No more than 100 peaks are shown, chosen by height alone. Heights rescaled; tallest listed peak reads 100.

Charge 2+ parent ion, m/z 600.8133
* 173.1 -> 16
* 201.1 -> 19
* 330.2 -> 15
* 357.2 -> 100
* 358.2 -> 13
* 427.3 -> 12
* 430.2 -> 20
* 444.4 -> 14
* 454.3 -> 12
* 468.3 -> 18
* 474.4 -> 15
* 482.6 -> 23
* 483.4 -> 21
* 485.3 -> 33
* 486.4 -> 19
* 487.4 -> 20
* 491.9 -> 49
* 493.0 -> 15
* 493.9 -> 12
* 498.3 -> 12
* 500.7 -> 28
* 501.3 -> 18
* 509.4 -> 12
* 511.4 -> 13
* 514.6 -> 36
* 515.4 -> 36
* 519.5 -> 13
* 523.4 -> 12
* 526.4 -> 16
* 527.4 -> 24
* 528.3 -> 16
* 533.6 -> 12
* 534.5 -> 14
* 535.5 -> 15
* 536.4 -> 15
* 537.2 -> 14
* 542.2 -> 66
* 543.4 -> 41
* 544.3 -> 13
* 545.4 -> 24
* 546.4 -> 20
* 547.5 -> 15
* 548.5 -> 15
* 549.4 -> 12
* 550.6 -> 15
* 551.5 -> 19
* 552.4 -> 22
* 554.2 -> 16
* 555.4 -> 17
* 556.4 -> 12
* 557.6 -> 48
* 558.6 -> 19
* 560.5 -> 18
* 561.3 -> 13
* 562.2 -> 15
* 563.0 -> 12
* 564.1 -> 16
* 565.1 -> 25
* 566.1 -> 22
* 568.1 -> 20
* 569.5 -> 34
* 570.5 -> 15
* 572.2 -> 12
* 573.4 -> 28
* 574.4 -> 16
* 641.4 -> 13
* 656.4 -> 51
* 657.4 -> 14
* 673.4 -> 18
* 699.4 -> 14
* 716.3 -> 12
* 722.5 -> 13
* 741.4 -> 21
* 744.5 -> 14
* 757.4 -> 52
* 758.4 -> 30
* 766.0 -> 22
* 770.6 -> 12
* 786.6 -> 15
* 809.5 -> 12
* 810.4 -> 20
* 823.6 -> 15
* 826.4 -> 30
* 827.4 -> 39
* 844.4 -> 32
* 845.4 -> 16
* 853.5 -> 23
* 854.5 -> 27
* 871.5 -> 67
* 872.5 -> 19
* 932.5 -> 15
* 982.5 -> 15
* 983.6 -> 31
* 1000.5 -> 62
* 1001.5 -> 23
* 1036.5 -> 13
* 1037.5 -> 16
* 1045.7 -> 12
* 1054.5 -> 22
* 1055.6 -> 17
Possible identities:
  SLENTNGQPIK - 99%
Modified residues: none
Elemental formula: C50H85N15O19
Calculated mass: 1199.6146 Da
Precursor mass error: -2.1 ppm
Matched intensity: 41%
Cleavages seen: 9 of 10
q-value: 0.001
Organism: Mesomycoplasma hyopneumoniae
Measured neutral mass: 1199.612 Da
Residues the ladder does not order: P9-I10
Fragment ions:
mz,ion
173.1,a2
201.1,b2
330.2,b3
357.2,y3
358.2,y3 isotope
444.4,b4
468.3,y4-NH3
485.3,y4
542.2,y5
545.4,b5
557.6,y10++
656.4,y6
657.4,y6 isotope
716.3,b7
757.4,y7
758.4,y7 isotope
826.4,b8-H2O
844.4,b8
845.4,b8 isotope
853.5,y8-H2O
854.5,y8-NH3
871.5,y8
872.5,y8 isotope
982.5,y9-H2O
1000.5,y9
1001.5,y9 isotope
1036.5,b10-H2O
1037.5,b10-NH3
1054.5,b10
1055.6,b10 isotope

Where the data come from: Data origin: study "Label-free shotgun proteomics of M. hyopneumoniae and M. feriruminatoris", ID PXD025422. Species in the dataset: Mesomycoplasma hyopneumoniae 232 and Mycoplasma feriruminatoris. Recorded for this sample: strain: 232; material: cells; medium: Hayflick medium without glucose with 0.5% sodium pyruvate; time: 48 h growth. Protein digestion was performed with trypsin. MS2 spectra: CID, acquired on LTQ Orbitrap Velos. The fragment scans are low resolution (about ±0.5 m/z).